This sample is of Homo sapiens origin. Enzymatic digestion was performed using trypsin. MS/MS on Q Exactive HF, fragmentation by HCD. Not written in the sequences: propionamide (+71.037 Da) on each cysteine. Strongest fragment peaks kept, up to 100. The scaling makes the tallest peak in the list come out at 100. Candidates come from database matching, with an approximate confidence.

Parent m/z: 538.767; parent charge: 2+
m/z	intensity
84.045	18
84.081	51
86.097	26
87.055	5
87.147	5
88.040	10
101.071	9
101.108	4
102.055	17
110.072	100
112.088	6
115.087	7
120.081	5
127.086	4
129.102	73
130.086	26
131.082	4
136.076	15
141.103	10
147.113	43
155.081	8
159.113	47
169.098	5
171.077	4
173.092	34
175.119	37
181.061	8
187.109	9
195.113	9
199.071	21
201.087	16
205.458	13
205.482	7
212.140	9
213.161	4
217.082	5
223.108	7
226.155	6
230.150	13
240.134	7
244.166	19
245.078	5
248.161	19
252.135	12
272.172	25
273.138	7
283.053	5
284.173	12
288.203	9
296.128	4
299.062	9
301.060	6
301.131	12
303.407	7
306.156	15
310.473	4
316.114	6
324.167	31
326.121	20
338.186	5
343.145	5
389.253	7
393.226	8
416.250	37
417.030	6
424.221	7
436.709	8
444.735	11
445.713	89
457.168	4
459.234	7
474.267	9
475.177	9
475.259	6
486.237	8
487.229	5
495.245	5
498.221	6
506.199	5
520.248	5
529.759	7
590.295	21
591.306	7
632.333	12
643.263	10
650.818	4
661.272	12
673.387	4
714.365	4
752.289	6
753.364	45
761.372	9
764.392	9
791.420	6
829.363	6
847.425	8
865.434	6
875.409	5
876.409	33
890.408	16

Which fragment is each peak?
110.072  immonium H
445.713  y7++
129.102  y1-H2O+
84.081  immonium K-NH3
159.113  a2+
753.364  y6+
147.113  y1+
416.250  y4+
173.092  internal AT
324.167  b3+
130.086  y1-NH3+
590.295  y5+
248.161  y2+
890.408  y7+
306.156  b3-H2O+
136.076  immonium Y
230.150  y2-H2O+
661.272  b5+
301.131  internal HY
643.263  b5-H2O+
475.177  internal HYC
187.109  b2+
155.081  internal AT-H2O
486.237  y8-H2O++
436.709  y7-H2O++
459.234  a4+
529.759  prec-H2O++
829.363  b7+
487.229  b4+
343.145  internal CPA
495.245  y8++
169.098  b2-H2O+
101.108  immonium K

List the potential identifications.
SVHYCPATK
Conf.: very high
Lower-ranked matches: none in contention

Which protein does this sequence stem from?
DNA replication licensing factor MCM3 (MCM3, P25205), residues 144 to 152.

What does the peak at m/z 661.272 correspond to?
m/z 661.272 is assigned as b5+, that is, the first 5 residues (SVHYC), charge 1+.